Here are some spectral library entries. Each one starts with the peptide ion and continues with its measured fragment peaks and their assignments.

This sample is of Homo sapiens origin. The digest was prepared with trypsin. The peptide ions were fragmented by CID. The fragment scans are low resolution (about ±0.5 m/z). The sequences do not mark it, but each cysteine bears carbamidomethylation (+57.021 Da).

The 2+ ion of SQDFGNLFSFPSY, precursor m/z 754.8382
366.15 <999> y3;
471.40 <88>;
513.28 <445> y4;
600.30 <341> y5;
632.34 <108> b6-NH3;
640.69 <74>;
648.17 <79>;
649.45 <127> b6;
655.59 <84>;
658.48 <77>;
668.05 <88>;
678.40 <90>;
688.23 <162>;
702.55 <71>;
710.30 <116>;
711.35 <75>;
713.27 <117>;
714.25 <89>;
719.84 <69>;
723.01 <74>;
724.35 <135>;
725.32 <101>;
727.61 <268>;
728.63 <193>;
729.43 <93>;
730.77 <71>;
732.67 <72>;
733.79 <92>;
734.68 <71>;
736.62 <366>;
737.44 <428>;
738.42 <75>;
740.12 <107>;
743.20 <126>;
744.42 <130> b7-H2O;
745.42 <280> b7-NH3;
746.24 <228>;
762.44 <90> b7;
797.85 <90>;
846.84 <98>;
854.55 <100>;
859.15 <100>;
860.58 <284> y7;
877.02 <73>;
884.04 <88>;
892.45 <293> b8-NH3;
908.69 <82>;
909.54 <523> b8;
910.67 <78> b8 13C;
922.62 <603>;
923.84 <82>;
924.83 <71>;
956.74 <116>;
959.45 <74>;
976.65 <68>;
979.57 <118> b9-NH3;
996.54 <282> b9;
1031.64 <178> y9;
1082.13 <92>;
1091.43 <78>;
1125.76 <240>;
1126.73 <204>;
1143.65 <827> b10;
1327.99 <79>
Assignment confidence: very high, 99%